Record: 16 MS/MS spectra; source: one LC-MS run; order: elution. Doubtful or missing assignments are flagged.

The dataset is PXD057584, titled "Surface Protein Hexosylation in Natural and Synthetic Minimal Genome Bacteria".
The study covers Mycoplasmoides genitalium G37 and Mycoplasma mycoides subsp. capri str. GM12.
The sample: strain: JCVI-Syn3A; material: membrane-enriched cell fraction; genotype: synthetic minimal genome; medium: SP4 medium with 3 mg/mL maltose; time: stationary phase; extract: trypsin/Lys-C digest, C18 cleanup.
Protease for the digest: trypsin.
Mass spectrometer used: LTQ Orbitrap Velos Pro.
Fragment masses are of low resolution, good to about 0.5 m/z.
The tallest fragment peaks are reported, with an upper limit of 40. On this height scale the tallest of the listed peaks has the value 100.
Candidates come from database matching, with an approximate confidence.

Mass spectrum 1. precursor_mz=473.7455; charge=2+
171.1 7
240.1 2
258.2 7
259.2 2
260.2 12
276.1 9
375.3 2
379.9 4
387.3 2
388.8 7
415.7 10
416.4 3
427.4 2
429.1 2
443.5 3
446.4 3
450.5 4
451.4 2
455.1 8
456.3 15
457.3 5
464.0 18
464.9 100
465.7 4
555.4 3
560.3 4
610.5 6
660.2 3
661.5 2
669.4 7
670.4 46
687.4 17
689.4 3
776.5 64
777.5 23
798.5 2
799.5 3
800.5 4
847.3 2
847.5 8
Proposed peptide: VASENADIK
P(correct): 99%
PTMs: none
Precursor mass error: -0.3 ppm
Bond coverage: 8 of 8
Peak identities:
171.1 7 b2
240.1 2 b3-H2O
258.2 7 b3
259.2 2 n/a
260.2 12 y2
276.1 9 n/a
375.3 2 y3
379.9 4 n/a
387.3 2 b4
388.8 7 y7 2+
415.7 10 y8-H2O 2+ or y8-NH3 2+
416.4 3 n/a
427.4 2 n/a
429.1 2 n/a
443.5 3 n/a
446.4 3 y4
450.5 4 n/a
451.4 2 n/a
455.1 8 n/a
456.3 15 n/a
457.3 5 n/a
464.0 18 n/a
464.9 100 p-H2O 2+
465.7 4 n/a
555.4 3 b6-NH3
560.3 4 y5
610.5 6 n/a
660.2 3 n/a
661.5 2 n/a
669.4 7 b7-H2O
670.4 46 n/a
687.4 17 b7
689.4 3 y6
776.5 64 y7
777.5 23 y7 iso1
798.5 2 n/a
799.5 3 n/a
800.5 4 b8
847.3 2 n/a
847.5 8 y8

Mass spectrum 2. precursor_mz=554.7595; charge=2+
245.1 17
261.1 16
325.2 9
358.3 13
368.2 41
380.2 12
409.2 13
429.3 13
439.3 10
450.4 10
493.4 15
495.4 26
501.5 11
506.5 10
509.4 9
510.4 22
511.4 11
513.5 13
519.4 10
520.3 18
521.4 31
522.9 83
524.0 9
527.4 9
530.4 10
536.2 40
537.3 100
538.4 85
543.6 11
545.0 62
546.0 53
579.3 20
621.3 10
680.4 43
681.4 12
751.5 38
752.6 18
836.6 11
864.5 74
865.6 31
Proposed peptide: PM(ox)LATGGSAC(cam)K
P(correct): 98%
PTMs: oxidation on M2 and carbamidomethylation on C10
Precursor mass error: -0.7 ppm
Bond coverage: 5 of 10
Peak identities:
245.1 17 b2
261.1 16 n/a
325.2 9 n/a
358.3 13 b3
368.2 41 n/a
380.2 12 n/a
409.2 13 n/a
429.3 13 b4
439.3 10 n/a
450.4 10 n/a
493.4 15 n/a
495.4 26 n/a
501.5 11 n/a
506.5 10 y10 2+
509.4 9 n/a
510.4 22 n/a
511.4 11 n/a
513.5 13 n/a
519.4 10 n/a
520.3 18 n/a
521.4 31 n/a
522.9 83 n/a
524.0 9 n/a
527.4 9 n/a
530.4 10 b5
536.2 40 n/a
537.3 100 n/a
538.4 85 n/a
543.6 11 n/a
545.0 62 n/a
546.0 53 n/a
579.3 20 y6
621.3 10 n/a
680.4 43 y7
681.4 12 y7 iso1
751.5 38 y8
752.6 18 y8 iso1
836.6 11 n/a
864.5 74 y9
865.6 31 y9 iso1

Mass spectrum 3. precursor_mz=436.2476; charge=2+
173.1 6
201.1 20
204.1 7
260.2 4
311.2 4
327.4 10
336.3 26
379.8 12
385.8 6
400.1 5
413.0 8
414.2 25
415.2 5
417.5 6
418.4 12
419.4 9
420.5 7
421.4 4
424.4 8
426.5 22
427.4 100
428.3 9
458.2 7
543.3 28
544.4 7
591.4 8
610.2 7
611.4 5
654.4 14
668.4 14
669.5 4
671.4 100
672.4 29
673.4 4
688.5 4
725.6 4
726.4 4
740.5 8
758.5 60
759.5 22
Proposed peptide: ISQEPIGK
P(correct): 99%
PTMs: none
Precursor mass error: -0.5 ppm
Bond coverage: 5 of 7
Peak identities:
173.1 6 a2
201.1 20 b2
204.1 7 y2
260.2 4 n/a
311.2 4 b3-H2O
327.4 10 y6-H2O 2+
336.3 26 y6 2+
379.8 12 y7 2+
385.8 6 n/a
400.1 5 n/a
413.0 8 n/a
414.2 25 y4
415.2 5 y4 iso1
417.5 6 n/a
418.4 12 n/a
419.4 9 n/a
420.5 7 n/a
421.4 4 n/a
424.4 8 n/a
426.5 22 n/a
427.4 100 p-H2O 2+
428.3 9 n/a
458.2 7 b4
543.3 28 y5
544.4 7 y5 iso1
591.4 8 n/a
610.2 7 n/a
611.4 5 n/a
654.4 14 y6-NH3
668.4 14 b6
669.5 4 b6 iso1
671.4 100 y6
672.4 29 y6 iso1
673.4 4 n/a
688.5 4 n/a
725.6 4 n/a
726.4 4 n/a
740.5 8 y7-H2O
758.5 60 y7
759.5 22 y7 iso1

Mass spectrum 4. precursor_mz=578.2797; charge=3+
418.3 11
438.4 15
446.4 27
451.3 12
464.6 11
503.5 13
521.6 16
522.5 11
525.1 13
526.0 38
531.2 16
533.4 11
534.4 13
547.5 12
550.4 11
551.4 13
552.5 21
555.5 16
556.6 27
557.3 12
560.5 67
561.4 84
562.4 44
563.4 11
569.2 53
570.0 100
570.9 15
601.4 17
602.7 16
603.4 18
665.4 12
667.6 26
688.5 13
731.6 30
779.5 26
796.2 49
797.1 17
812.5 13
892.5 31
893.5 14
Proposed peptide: AAEQETVEPDTKGETK
P(correct): 85%
PTMs: none
Precursor mass error: +0.6 ppm
Bond coverage: 6 of 15
Peak identities:
418.3 11 n/a
438.4 15 y8 2+
446.4 27 n/a
451.3 12 n/a
464.6 11 n/a
503.5 13 n/a
521.6 16 n/a
522.5 11 n/a
525.1 13 n/a
526.0 38 n/a
531.2 16 n/a
533.4 11 n/a
534.4 13 n/a
547.5 12 n/a
550.4 11 n/a
551.4 13 n/a
552.5 21 y10 2+
555.5 16 n/a
556.6 27 n/a
557.3 12 n/a
560.5 67 n/a
561.4 84 n/a
562.4 44 n/a
563.4 11 n/a
569.2 53 n/a
570.0 100 n/a
570.9 15 n/a
601.4 17 n/a
602.7 16 y11 2+
603.4 18 n/a
665.4 12 n/a
667.6 26 y12 2+
688.5 13 n/a
731.6 30 y13 2+
779.5 26 n/a
796.2 49 y14 2+
797.1 17 n/a
812.5 13 n/a
892.5 31 n/a
893.5 14 n/a

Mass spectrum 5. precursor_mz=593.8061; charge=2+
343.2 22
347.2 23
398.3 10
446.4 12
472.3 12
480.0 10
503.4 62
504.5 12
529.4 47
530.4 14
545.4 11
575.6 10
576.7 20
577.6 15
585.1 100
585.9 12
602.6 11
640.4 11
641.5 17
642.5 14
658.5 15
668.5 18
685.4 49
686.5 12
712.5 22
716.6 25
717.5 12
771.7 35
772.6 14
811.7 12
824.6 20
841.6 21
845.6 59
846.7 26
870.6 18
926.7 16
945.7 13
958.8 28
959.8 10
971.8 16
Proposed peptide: TNTVEIPQER
P(correct): 99%
PTMs: none
Precursor mass error: -1.1 ppm
Bond coverage: 5 of 9
Peak identities:
343.2 22 n/a
347.2 23 n/a
398.3 10 b4-H2O
446.4 12 n/a
472.3 12 n/a
480.0 10 n/a
503.4 62 n/a
504.5 12 n/a
529.4 47 y4
530.4 14 y4 iso1
545.4 11 b5
575.6 10 n/a
576.7 20 n/a
577.6 15 n/a
585.1 100 p-H2O 2+
585.9 12 n/a
602.6 11 n/a
640.4 11 n/a
641.5 17 b6-NH3
642.5 14 y5
658.5 15 b6
668.5 18 n/a
685.4 49 n/a
686.5 12 n/a
712.5 22 n/a
716.6 25 n/a
717.5 12 n/a
771.7 35 y6
772.6 14 y6 iso1
811.7 12 n/a
824.6 20 n/a
841.6 21 n/a
845.6 59 n/a
846.7 26 n/a
870.6 18 y7
926.7 16 n/a
945.7 13 n/a
958.8 28 n/a
959.8 10 n/a
971.8 16 y8

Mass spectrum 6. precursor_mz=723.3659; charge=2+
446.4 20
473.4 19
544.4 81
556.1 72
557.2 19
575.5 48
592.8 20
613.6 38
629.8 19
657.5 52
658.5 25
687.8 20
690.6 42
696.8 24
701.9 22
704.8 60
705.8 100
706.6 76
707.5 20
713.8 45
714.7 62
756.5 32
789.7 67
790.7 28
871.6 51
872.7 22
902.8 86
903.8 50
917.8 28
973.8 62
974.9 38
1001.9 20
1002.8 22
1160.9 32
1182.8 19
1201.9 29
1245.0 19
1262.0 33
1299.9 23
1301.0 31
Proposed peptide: GYDHAIVDQ(deam)SIVK
P(correct): 98%
PTMs: deamidation on Q9
Precursor mass error: -1.8 ppm
Bond coverage: 9 of 12
Peak identities:
446.4 20 y4
473.4 19 b4
544.4 81 b5
556.1 72 y10 2+
557.2 19 n/a
575.5 48 y5
592.8 20 n/a
613.6 38 y11 2+
629.8 19 n/a
657.5 52 b6
658.5 25 b6 iso1
687.8 20 n/a
690.6 42 y6
696.8 24 n/a
701.9 22 n/a
704.8 60 n/a
705.8 100 n/a
706.6 76 n/a
707.5 20 n/a
713.8 45 n/a
714.7 62 p-H2O 2+
756.5 32 b7
789.7 67 y7
790.7 28 y7 iso1
871.6 51 b8
872.7 22 b8 iso1
902.8 86 y8
903.8 50 y8 iso1
917.8 28 n/a
973.8 62 y9
974.9 38 y9 iso1
1001.9 20 n/a
1002.8 22 n/a
1160.9 32 n/a
1182.8 19 b11-H2O
1201.9 29 n/a
1245.0 19 n/a
1262.0 33 n/a
1299.9 23 b12
1301.0 31 n/a

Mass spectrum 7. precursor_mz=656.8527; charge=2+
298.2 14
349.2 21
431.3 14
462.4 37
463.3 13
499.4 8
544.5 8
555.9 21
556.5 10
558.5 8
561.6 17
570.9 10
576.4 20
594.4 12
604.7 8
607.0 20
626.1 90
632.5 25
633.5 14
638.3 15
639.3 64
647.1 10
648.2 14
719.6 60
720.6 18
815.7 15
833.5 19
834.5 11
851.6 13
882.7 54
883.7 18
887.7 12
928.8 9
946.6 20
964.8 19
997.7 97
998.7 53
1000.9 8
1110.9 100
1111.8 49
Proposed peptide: TTIDYSAVLTTK
P(correct): 99%
PTMs: none
Precursor mass error: -1.0 ppm
Bond coverage: 8 of 11
Peak identities:
298.2 14 n/a
349.2 21 n/a
431.3 14 b4
462.4 37 y4
463.3 13 y4 iso1
499.4 8 y9 2+
544.5 8 y5-NH3
555.9 21 n/a
556.5 10 n/a
558.5 8 n/a
561.6 17 y5
570.9 10 n/a
576.4 20 b5-H2O
594.4 12 b5
604.7 8 n/a
607.0 20 n/a
626.1 90 n/a
632.5 25 y6
633.5 14 y6 iso1
638.3 15 n/a
639.3 64 n/a
647.1 10 n/a
648.2 14 p-H2O 2+
719.6 60 y7
720.6 18 y7 iso1
815.7 15 n/a
833.5 19 b8-H2O
834.5 11 b8-H2O iso1
851.6 13 b8
882.7 54 y8
883.7 18 y8 iso1
887.7 12 n/a
928.8 9 n/a
946.6 20 b9-H2O
964.8 19 b9
997.7 97 y9
998.7 53 y9 iso1
1000.9 8 n/a
1110.9 100 y10
1111.8 49 y10 iso1

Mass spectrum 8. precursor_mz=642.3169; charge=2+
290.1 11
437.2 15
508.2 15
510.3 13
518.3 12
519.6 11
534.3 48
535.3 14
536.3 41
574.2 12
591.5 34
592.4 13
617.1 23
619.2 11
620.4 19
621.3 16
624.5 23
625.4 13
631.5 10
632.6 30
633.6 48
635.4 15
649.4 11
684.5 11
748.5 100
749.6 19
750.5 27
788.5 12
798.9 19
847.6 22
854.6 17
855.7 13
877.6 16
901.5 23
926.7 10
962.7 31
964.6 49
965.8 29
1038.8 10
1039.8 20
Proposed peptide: TGYDVITPFDR
P(correct): 99%
PTMs: none
Precursor mass error: -0.1 ppm
Bond coverage: 5 of 10
Peak identities:
290.1 11 y2
437.2 15 b4 or y3
508.2 15 n/a
510.3 13 n/a
518.3 12 b5-H2O
519.6 11 n/a
534.3 48 y4
535.3 14 y4 iso1
536.3 41 b5
574.2 12 n/a
591.5 34 n/a
592.4 13 n/a
617.1 23 n/a
619.2 11 n/a
620.4 19 n/a
621.3 16 n/a
624.5 23 n/a
625.4 13 n/a
631.5 10 b6-H2O
632.6 30 n/a
633.6 48 p-H2O 2+
635.4 15 y5
649.4 11 b6
684.5 11 n/a
748.5 100 y6
749.6 19 y6 iso1
750.5 27 b7
788.5 12 n/a
798.9 19 n/a
847.6 22 y7 or b8
854.6 17 n/a
855.7 13 n/a
877.6 16 n/a
901.5 23 n/a
926.7 10 n/a
962.7 31 y8
964.6 49 n/a
965.8 29 n/a
1038.8 10 n/a
1039.8 20 n/a

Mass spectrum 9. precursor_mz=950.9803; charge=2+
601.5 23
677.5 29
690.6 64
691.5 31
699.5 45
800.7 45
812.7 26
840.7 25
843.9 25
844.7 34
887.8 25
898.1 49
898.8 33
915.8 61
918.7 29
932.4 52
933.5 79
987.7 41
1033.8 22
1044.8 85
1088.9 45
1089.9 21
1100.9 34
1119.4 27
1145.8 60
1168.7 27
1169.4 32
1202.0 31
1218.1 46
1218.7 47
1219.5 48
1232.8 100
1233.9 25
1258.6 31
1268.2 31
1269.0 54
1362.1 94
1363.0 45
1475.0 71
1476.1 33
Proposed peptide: VDLVIESTGFYTDKE(cam)K
P(correct): 30%
Other contenders: VDLVIESTGFYTD(cam)KEK [25%]; VDLVIESTGFYTDK(cam)EK [15%]
Peak identities (top candidate):
601.5 23 n/a
677.5 29 y5
690.6 64 n/a
691.5 31 n/a
699.5 45 n/a
800.7 45 n/a
812.7 26 n/a
840.7 25 y6
843.9 25 n/a
844.7 34 n/a
887.8 25 n/a
898.1 49 n/a
898.8 33 n/a
915.8 61 n/a
918.7 29 n/a
932.4 52 n/a
933.5 79 n/a
987.7 41 y7
1033.8 22 a10
1044.8 85 y8
1088.9 45 n/a
1089.9 21 n/a
1100.9 34 n/a
1119.4 27 n/a
1145.8 60 y9
1168.7 27 n/a
1169.4 32 n/a
1202.0 31 n/a
1218.1 46 n/a
1218.7 47 n/a
1219.5 48 n/a
1232.8 100 y10
1233.9 25 y10 iso1
1258.6 31 n/a
1268.2 31 n/a
1269.0 54 n/a
1362.1 94 n/a
1363.0 45 n/a
1475.0 71 y12
1476.1 33 y12 iso1

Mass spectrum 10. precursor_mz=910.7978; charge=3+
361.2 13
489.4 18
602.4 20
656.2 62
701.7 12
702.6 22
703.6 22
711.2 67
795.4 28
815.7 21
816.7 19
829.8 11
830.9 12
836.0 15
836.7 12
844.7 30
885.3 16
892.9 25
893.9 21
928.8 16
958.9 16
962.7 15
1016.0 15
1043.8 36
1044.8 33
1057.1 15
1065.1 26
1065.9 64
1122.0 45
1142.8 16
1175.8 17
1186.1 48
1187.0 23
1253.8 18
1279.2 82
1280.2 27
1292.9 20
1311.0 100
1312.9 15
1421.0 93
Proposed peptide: (cam)-RTQIFSTATDNQPAVDINVLQGER
P(correct): 60%
Peak identities:
361.2 13 y3
489.4 18 y4
602.4 20 y5
656.2 62 y12 2+
701.7 12 y6
702.6 22 n/a
703.6 22 n/a
711.2 67 b12 2+
795.4 28 n/a
815.7 21 y7
816.7 19 n/a
829.8 11 n/a
830.9 12 n/a
836.0 15 n/a
836.7 12 n/a
844.7 30 b15 2+
885.3 16 y16 2+
892.9 25 n/a
893.9 21 n/a
928.8 16 y8
958.9 16 b17 2+
962.7 15 b8
1016.0 15 b18 2+
1043.8 36 y9
1044.8 33 n/a
1057.1 15 n/a
1065.1 26 b19 2+
1065.9 64 n/a
1122.0 45 b20 2+
1142.8 16 y10
1175.8 17 n/a
1186.1 48 n/a
1187.0 23 n/a
1253.8 18 n/a
1279.2 82 n/a
1280.2 27 n/a
1292.9 20 b11
1311.0 100 y12
1312.9 15 n/a
1421.0 93 b12

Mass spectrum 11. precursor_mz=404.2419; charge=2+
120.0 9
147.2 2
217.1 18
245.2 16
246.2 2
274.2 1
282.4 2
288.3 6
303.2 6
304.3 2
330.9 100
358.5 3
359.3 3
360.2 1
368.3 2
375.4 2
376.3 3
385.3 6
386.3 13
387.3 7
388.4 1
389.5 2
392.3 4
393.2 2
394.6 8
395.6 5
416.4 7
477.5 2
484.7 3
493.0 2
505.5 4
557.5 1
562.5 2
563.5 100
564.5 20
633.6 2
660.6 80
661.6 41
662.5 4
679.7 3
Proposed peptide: FPFLGVK
P(correct): 99%
PTMs: none
Precursor mass error: +0.2 ppm
Bond coverage: 4 of 6
Peak identities:
120.0 9 n/a
147.2 2 n/a
217.1 18 a2
245.2 16 b2
246.2 2 n/a
274.2 1 n/a
282.4 2 n/a
288.3 6 n/a
303.2 6 y3
304.3 2 n/a
330.9 100 y6 2+
358.5 3 n/a
359.3 3 n/a
360.2 1 n/a
368.3 2 n/a
375.4 2 n/a
376.3 3 n/a
385.3 6 n/a
386.3 13 n/a
387.3 7 n/a
388.4 1 n/a
389.5 2 n/a
392.3 4 b3
393.2 2 n/a
394.6 8 n/a
395.6 5 n/a
416.4 7 y4
477.5 2 n/a
484.7 3 n/a
493.0 2 n/a
505.5 4 b4
557.5 1 n/a
562.5 2 n/a
563.5 100 y5
564.5 20 y5 iso1
633.6 2 a6
660.6 80 y6
661.6 41 n/a
662.5 4 n/a
679.7 3 n/a

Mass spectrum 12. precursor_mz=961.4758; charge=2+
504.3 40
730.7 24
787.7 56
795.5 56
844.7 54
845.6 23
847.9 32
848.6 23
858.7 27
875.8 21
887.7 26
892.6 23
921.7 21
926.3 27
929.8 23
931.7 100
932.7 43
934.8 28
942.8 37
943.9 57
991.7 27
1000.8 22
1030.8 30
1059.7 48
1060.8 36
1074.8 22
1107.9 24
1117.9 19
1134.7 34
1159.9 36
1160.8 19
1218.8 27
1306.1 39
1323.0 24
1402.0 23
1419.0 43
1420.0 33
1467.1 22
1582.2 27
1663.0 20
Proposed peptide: NIIDSGYEVSNLINENK
P(correct): 99%
PTMs: none
Precursor mass error: -3.0 ppm
Bond coverage: 10 of 16
Peak identities:
504.3 40 y4
730.7 24 y6
787.7 56 n/a
795.5 56 n/a
844.7 54 y7
845.6 23 y7 iso1
847.9 32 n/a
848.6 23 n/a
858.7 27 n/a
875.8 21 b8-NH3
887.7 26 n/a
892.6 23 b8
921.7 21 n/a
926.3 27 n/a
929.8 23 n/a
931.7 100 y8
932.7 43 y8 iso1
934.8 28 n/a
942.8 37 n/a
943.9 57 n/a
991.7 27 b9
1000.8 22 n/a
1030.8 30 y9
1059.7 48 n/a
1060.8 36 n/a
1074.8 22 n/a
1107.9 24 n/a
1117.9 19 n/a
1134.7 34 n/a
1159.9 36 y10
1160.8 19 y10 iso1
1218.8 27 n/a
1306.1 39 b12
1323.0 24 y11
1402.0 23 b13-NH3
1419.0 43 b13
1420.0 33 b13 iso1
1467.1 22 y13
1582.2 27 y14
1663.0 20 n/a

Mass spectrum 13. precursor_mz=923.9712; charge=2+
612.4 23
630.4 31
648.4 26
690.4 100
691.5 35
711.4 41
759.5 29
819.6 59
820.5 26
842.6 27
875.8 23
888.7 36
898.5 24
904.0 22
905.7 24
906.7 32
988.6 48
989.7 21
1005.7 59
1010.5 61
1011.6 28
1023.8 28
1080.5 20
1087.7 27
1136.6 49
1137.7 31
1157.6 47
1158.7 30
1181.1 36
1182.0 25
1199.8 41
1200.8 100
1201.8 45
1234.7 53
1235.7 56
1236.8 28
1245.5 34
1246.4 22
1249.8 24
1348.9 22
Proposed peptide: (cam)-LDNVLVMSVEPGFGGQK
P(correct): 30%
Other contenders: LD(cam)NVLVMSVEPGFGGQK [10%]
Peak identities (top candidate):
612.4 23 b5
630.4 31 n/a
648.4 26 n/a
690.4 100 y7
691.5 35 y7 iso1
711.4 41 b6
759.5 29 n/a
819.6 59 y8
820.5 26 y8 iso1
842.6 27 b7
875.8 23 n/a
888.7 36 n/a
898.5 24 n/a
904.0 22 n/a
905.7 24 n/a
906.7 32 n/a
988.6 48 n/a
989.7 21 n/a
1005.7 59 y10
1010.5 61 n/a
1011.6 28 n/a
1023.8 28 n/a
1080.5 20 n/a
1087.7 27 n/a
1136.6 49 y11
1137.7 31 y11 iso1
1157.6 47 b10
1158.7 30 b10 iso1
1181.1 36 n/a
1182.0 25 n/a
1199.8 41 n/a
1200.8 100 n/a
1201.8 45 n/a
1234.7 53 n/a
1235.7 56 y12
1236.8 28 n/a
1245.5 34 n/a
1246.4 22 n/a
1249.8 24 n/a
1348.9 22 y13

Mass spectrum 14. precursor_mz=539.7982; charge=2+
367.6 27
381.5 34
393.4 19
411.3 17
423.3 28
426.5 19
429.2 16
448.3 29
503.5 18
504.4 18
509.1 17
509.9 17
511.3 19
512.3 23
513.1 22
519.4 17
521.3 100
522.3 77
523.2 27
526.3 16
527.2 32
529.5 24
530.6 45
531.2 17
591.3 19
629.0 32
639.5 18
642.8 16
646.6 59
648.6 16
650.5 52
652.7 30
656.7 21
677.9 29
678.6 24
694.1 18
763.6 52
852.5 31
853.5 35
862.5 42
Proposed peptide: TDVLNLFTR
P(correct): 98%
PTMs: none
Precursor mass error: -0.0 ppm
Bond coverage: 4 of 8
Peak identities:
367.6 27 n/a
381.5 34 n/a
393.4 19 n/a
411.3 17 b4-H2O
423.3 28 y3
426.5 19 n/a
429.2 16 n/a
448.3 29 n/a
503.5 18 n/a
504.4 18 n/a
509.1 17 n/a
509.9 17 n/a
511.3 19 n/a
512.3 23 n/a
513.1 22 n/a
519.4 17 y4-NH3
521.3 100 n/a
522.3 77 n/a
523.2 27 n/a
526.3 16 b5-NH3
527.2 32 n/a
529.5 24 n/a
530.6 45 p-H2O 2+
531.2 17 n/a
591.3 19 n/a
629.0 32 n/a
639.5 18 b6-NH3
642.8 16 n/a
646.6 59 n/a
648.6 16 n/a
650.5 52 y5
652.7 30 n/a
656.7 21 n/a
677.9 29 n/a
678.6 24 n/a
694.1 18 n/a
763.6 52 y6
852.5 31 n/a
853.5 35 n/a
862.5 42 y7

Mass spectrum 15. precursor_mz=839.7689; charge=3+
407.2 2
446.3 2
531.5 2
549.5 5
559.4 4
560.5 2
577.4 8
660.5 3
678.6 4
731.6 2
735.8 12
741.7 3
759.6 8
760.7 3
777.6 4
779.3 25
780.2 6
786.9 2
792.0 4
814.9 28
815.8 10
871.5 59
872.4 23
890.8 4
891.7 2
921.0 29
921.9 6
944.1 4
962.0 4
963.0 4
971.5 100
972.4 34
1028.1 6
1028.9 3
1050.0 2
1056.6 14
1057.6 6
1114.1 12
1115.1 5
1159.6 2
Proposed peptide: SGFDGITVIASNPVDVITH(cam)VYQK
P(correct): 35%
Peak identities:
407.2 2 b4
446.3 2 n/a
531.5 2 n/a
549.5 5 n/a
559.4 4 b6-H2O
560.5 2 b6-H2O iso1
577.4 8 b6
660.5 3 b7-H2O
678.6 4 n/a
731.6 2 y5
735.8 12 y12 2+
741.7 3 n/a
759.6 8 b8-H2O
760.7 3 b8-H2O iso1
777.6 4 b8
779.3 25 y13 2+
780.2 6 n/a
786.9 2 n/a
792.0 4 n/a
814.9 28 y14 2+
815.8 10 n/a
871.5 59 y15 2+
872.4 23 n/a
890.8 4 b9
891.7 2 b9 iso1
921.0 29 n/a
921.9 6 n/a
944.1 4 n/a
962.0 4 n/a
963.0 4 n/a
971.5 100 n/a
972.4 34 n/a
1028.1 6 n/a
1028.9 3 n/a
1050.0 2 n/a
1056.6 14 y19 2+
1057.6 6 n/a
1114.1 12 n/a
1115.1 5 n/a
1159.6 2 n/a

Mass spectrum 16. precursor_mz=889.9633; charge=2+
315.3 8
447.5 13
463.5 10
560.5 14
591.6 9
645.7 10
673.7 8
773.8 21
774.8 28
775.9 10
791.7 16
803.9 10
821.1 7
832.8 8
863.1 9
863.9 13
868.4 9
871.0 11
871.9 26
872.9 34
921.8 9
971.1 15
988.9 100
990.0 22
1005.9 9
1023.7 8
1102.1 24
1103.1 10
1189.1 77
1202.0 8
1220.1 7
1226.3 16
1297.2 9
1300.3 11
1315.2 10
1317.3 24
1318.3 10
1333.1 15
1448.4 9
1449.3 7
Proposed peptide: FSEVQSIVDTLLD(cam)QK
P(correct): 65%
Other contenders: FSEVQSIVDTLLDQK(cam) [5%]
Peak identities (top candidate):
315.3 8 n/a
447.5 13 y3
463.5 10 b4
560.5 14 y4
591.6 9 b5
645.7 10 n/a
673.7 8 y5
773.8 21 b7-H2O
774.8 28 y6
775.9 10 y6 iso1
791.7 16 b7
803.9 10 n/a
821.1 7 n/a
832.8 8 n/a
863.1 9 n/a
863.9 13 n/a
868.4 9 n/a
871.0 11 n/a
871.9 26 n/a
872.9 34 b8-H2O or y7-NH3
921.8 9 n/a
971.1 15 n/a
988.9 100 y8
990.0 22 y8 iso1
1005.9 9 b9
1023.7 8 n/a
1102.1 24 y9
1103.1 10 y9 iso1
1189.1 77 y10
1202.0 8 b11-H2O
1220.1 7 b11
1226.3 16 n/a
1297.2 9 n/a
1300.3 11 n/a
1315.2 10 n/a
1317.3 24 n/a
1318.3 10 n/a
1333.1 15 b12
1448.4 9 n/a
1449.3 7 n/a